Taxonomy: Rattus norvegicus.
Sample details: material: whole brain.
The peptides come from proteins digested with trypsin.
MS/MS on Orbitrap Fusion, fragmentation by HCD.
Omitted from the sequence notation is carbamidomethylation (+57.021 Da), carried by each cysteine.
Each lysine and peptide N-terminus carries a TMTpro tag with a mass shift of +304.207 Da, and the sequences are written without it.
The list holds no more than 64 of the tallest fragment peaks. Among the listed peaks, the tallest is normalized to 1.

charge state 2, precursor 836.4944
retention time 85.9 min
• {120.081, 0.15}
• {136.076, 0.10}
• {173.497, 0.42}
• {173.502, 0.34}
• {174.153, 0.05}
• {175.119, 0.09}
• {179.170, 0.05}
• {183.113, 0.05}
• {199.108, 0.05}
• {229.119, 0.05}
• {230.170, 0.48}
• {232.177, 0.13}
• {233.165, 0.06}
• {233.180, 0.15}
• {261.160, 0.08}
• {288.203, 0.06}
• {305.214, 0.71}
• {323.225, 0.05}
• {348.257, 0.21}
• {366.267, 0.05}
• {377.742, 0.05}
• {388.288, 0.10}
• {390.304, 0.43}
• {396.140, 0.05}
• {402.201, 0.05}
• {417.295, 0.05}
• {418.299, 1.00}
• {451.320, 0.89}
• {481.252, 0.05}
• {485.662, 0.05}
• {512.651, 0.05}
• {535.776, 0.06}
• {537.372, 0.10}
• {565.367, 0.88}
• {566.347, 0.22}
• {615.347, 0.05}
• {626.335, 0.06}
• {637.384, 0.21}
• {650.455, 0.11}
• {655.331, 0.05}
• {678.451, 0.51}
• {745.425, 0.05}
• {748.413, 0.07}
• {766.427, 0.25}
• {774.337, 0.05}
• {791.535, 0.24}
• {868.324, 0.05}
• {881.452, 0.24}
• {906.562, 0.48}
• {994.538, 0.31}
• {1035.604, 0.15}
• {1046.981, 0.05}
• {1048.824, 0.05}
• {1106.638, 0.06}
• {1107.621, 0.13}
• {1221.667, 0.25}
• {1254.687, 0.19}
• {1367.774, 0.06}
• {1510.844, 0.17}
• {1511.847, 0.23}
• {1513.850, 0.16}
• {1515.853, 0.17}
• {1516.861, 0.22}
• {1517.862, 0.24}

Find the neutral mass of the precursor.
Subtract 1.00728 from the m/z and multiply the result by 2: 1670.974 Da.

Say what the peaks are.
451.320 → y1
566.347 → y2
637.384 → y3
766.427 → y4
881.452 → y5
994.538 → y6
1107.621 → y7
1254.687 → y8
418.299 → b1
565.367 → b2
678.451 → b3
791.535 → b4
906.562 → b5
1035.604 → b6
1106.638 → b7
1221.667 → b8
748.413 → y4-H2O
390.304 → a1
537.372 → a2
650.455 → a3
229.119 → internal LD
233.165 → internal FI-CO
261.160 → internal FI
120.081 → F immonium
305.214 → cleaved tag

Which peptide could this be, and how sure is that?
LFILDEADK
Certainty: high, 99%

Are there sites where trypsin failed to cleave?
Missed sites: 0.